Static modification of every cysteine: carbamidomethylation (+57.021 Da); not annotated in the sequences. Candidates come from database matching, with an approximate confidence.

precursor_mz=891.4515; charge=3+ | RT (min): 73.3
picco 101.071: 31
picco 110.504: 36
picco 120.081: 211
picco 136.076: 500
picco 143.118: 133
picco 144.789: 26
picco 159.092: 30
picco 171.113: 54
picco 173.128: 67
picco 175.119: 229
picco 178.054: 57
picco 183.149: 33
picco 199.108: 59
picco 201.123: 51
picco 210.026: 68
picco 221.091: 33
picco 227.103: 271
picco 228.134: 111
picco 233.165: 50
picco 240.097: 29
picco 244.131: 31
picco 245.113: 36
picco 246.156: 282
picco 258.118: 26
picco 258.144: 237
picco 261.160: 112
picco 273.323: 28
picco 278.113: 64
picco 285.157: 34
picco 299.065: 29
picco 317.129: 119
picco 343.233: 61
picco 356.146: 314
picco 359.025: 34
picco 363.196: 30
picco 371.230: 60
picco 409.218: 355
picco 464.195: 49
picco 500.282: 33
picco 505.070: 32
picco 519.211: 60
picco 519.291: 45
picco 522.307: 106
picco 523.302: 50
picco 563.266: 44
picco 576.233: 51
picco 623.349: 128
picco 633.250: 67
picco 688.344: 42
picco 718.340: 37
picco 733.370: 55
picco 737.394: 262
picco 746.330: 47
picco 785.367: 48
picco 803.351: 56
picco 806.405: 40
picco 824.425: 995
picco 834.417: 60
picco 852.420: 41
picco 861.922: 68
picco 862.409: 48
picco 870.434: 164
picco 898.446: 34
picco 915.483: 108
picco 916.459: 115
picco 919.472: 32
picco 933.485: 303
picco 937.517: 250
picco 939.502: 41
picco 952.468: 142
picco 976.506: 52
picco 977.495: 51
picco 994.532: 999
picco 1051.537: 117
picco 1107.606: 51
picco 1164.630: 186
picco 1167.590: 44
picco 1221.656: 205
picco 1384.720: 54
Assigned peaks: 175.119 (y1 +R) | 246.156 (y2 +A) | 409.218 (y3 +Y) | 522.307 (y4 +L) | 623.349 (y5 +T) | 737.394 (y6 +N) | 824.425 (y7 +S) | 937.517 (y8 +L) | 994.532 (y9 +G) | 1107.606 (y10 +L) | 1164.630 (y11 +G) | 1221.656 (y12 +G) | 1384.720 (y13 +Y) | 870.434 (y16++ +PEE) | 201.123 (b2 +SL) | 258.144 (b3 +G) | 371.230 (b4 +L) | 834.417 (b8) | 933.485 (b9 +V) | 977.495 (y9-NH3) | 861.922 (y16-NH3++) | 500.282 (b5-H2O) | 688.344 (b7-H2O) | 915.483 (b9-H2O) | 916.459 (b9-NH3) | 173.128 (a2) | 343.233 (a4) | 143.118 (int. LG-CO) | 171.113 (int. LG) | 199.108 (int. PE-CO) | 221.091 (int. YG) | 227.103 (int. PE) | 228.134 (int. QV) | 233.165 (int. LF-CO) | 261.160 (int. LF) | 278.113 (int. YGG) | 285.157 (int. GGLG) | 317.129 (int. GMQ) | 356.146 (int. PEE) | 464.195 (int. FGMQ) | 519.211 (int. PEEY) | 576.233 (int. PEEYG) | 633.250 (int. PEEYGG) | 101.071 (imm. Q) | 120.081 (imm. F) | 136.076 (imm. Y)
Assignment: SLGLFGMQVPEEYGGLGLSNTLYAR, secure
Mods: none
Calculated monoisotopic mass: 2671.3316 Da
Precursor mass error: +0.4 ppm
Protein match: Acyl-CoA dehydrogenase family member 9 (ACAD9, A0ABI7WV24)
Protein positions: 103-127

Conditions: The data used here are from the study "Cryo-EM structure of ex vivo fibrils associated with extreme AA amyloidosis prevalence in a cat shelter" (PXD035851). This one is from Felis catus. Conditions of this sample: strain: domestic short hair; material: kidney; health: AA amyloidosis with renal failure; setting: animal shelter. Digestion was done with trypsin. Tandem mass spectra were obtained on Q Exactive by means of HCD fragmentation.